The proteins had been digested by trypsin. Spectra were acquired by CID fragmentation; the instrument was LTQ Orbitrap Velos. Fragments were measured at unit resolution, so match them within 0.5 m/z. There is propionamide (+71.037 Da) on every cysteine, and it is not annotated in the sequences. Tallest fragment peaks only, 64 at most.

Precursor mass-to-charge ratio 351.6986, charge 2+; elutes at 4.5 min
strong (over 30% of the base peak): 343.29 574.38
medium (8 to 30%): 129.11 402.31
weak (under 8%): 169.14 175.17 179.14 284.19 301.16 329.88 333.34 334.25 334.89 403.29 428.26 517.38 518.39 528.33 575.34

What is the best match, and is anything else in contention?
* KGDGAVR (0.99)

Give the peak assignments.
y1 at 175.17, y4 at 402.31, y5 at 517.38, y6 at 574.38, b3 at 301.16, b6 at 528.33, b2-17 at 169.14, b3-17 at 284.19, y4 13C at 403.29, y5 13C at 518.39, y6 13C at 575.34